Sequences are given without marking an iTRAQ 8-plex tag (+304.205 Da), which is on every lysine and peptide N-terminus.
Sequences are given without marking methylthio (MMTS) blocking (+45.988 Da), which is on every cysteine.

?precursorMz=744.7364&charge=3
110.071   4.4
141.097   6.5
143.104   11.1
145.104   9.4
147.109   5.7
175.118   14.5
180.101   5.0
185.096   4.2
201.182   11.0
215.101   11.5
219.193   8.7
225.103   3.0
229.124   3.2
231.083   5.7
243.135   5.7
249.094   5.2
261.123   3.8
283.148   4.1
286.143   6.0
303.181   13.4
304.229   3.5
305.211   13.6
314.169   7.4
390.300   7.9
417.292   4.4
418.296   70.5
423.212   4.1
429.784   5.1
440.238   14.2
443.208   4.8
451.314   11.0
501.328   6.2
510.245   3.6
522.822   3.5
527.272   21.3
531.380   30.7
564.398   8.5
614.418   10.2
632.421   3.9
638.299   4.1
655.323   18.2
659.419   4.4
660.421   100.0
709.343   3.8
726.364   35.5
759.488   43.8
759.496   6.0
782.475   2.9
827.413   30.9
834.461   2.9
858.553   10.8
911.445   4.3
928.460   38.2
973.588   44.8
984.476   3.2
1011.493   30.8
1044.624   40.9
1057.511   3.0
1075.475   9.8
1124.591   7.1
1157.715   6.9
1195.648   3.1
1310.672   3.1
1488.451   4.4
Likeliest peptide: IIEVVDAIM[Oxidation]TTAQSHQR
Reliability: almost certain, 99%
Modified residues: oxidation on M9
Elemental formula: C88[13C]7H162N27[15N]O31S
Calculated mass: 2231.1887 Da
Precursor error: -0.6 ppm
Intensity explained: 77%
Protein: ATP-dependent 6-phosphofructokinase, platelet type (PFKP, Q01813)
Location: 194-210
Order not shown by the fragments: none
Annotated peaks:
110.071   4.4 imm. H
141.097   6.5 ?
143.104   11.1 ?
145.104   9.4 ?
147.109   5.7 ?
175.118   14.5 y1
180.101   5.0 ?
185.096   4.2 ?
201.182   11.0 ?
215.101   11.5 internal VD
219.193   8.7 ?
225.103   3.0 ?
229.124   3.2 ?
231.083   5.7 ?
243.135   5.7 internal IE
249.094   5.2 ?
261.123   3.8 ?
283.148   4.1 ?
286.143   6.0 ?
303.181   13.4 y2
304.229   3.5 ?
305.211   13.6 whole tag
314.169   7.4 internal VVD
390.300   7.9 a1
417.292   4.4 ?
418.296   70.5 b1
423.212   4.1 y3-NH3
429.784   5.1 ?
440.238   14.2 y3
443.208   4.8 ?
451.314   11.0 ?
501.328   6.2 ?
510.245   3.6 y4-NH3
522.822   3.5 ?
527.272   21.3 y4
531.380   30.7 b2
564.398   8.5 ?
614.418   10.2 ?
632.421   3.9 a3
638.299   4.1 y5-NH3
655.323   18.2 y5
659.419   4.4 ?
660.421   100.0 b3
709.343   3.8 y6-NH3
726.364   35.5 y6
759.488   43.8 b4
759.496   6.0 ?
782.475   2.9 ?
827.413   30.9 y7
834.461   2.9 ?
858.553   10.8 b5
911.445   4.3 y8-NH3
928.460   38.2 y8
973.588   44.8 b6
984.476   3.2 ?
1011.493   30.8 y9-CH4SO
1044.624   40.9 b7
1057.511   3.0 ?
1075.475   9.8 y9
1124.591   7.1 ?
1157.715   6.9 b8
1195.648   3.1 ?
1310.672   3.1 ?
1488.451   4.4 ?

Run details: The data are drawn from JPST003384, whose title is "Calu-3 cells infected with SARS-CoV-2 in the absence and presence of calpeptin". Sample: Homo sapiens. The sample: strain: Calu-3; material: cells. Digestion: trypsin. Measured on TripleTOF 5600.